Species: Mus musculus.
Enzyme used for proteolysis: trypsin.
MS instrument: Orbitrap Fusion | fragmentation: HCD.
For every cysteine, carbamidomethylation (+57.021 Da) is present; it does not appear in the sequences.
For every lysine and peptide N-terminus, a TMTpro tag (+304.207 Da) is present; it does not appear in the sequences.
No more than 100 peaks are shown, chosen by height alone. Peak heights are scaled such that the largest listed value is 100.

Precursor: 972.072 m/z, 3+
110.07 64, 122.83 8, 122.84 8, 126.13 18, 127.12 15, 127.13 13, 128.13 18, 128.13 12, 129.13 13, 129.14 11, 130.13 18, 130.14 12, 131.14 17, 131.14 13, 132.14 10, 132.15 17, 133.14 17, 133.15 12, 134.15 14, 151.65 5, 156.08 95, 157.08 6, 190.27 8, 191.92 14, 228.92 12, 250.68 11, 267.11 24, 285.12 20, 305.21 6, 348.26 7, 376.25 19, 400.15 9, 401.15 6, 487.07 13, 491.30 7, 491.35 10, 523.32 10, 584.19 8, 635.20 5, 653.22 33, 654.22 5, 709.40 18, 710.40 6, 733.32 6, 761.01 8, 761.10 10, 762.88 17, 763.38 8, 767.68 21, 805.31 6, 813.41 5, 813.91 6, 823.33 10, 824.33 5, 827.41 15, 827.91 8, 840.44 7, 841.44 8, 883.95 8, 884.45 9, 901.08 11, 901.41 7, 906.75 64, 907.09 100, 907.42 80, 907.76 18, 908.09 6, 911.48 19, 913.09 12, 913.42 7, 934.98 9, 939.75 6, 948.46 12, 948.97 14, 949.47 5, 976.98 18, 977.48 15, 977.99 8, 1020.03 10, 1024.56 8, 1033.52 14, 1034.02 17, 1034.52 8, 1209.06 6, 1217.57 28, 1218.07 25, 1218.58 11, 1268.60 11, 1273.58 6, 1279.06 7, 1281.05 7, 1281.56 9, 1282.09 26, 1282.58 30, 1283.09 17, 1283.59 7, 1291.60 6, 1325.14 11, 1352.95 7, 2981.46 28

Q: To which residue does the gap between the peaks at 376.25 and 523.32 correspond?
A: Subtraction gives 147.07, which matches the residue mass of phenylalanine (F) (147.07).

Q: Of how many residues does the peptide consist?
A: The peptide has 22 residues.

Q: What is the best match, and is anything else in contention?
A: AFWMAIGGDRDEIEGLS(+79.97)S(+79.97)DDEH [99%]

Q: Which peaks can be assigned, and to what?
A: 156.08 = y1 | 110.07 = imm(H) | 267.11 = y2-H2O | 285.12 = y2 | 911.48 = b5 | 376.25 = b1 | 709.40 = b3 | 128.13 = reporter | 126.13 = reporter | 130.13 = reporter | 976.98 = b15²⁺ | 131.14 = reporter | 133.14 = reporter | 762.88 = b11²⁺ | 1034.02 = b16²⁺ 13C | 132.15 = reporter | 827.41 = b12²⁺ | 977.48 = b15²⁺ 13C | 127.12 = reporter | 1033.52 = b16²⁺ | 134.15 = reporter | 129.13 = reporter | 131.14 = reporter | 127.13 = reporter | 133.15 = reporter | 128.13 = reporter | 130.14 = reporter | 948.46 = b14²⁺ | 129.14 = reporter | 132.14 = reporter | 523.32 = b2 | 400.15 = y3 | 884.45 = b13²⁺ 13C | 827.91 = b12²⁺ 13C | 977.99 = b15²⁺ 13C2 | 883.95 = b13²⁺ | 1024.56 = b6 | 584.19 = y5-H3PO4 | 1034.52 = b16²⁺ 13C2 | 763.38 = b11²⁺ 13C | 840.44 = b4 | 348.26 = a1 | 710.40 = b3 13C | 1209.06 = b19-H3PO4²⁺ | 305.21 = cleaved tag | 157.08 = y1 13C

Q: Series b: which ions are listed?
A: b1, b2, b3, b4, b5, b6, b11, b12, b13, b14, b15 and b16.

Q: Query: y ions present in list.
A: y1, y2 and y3.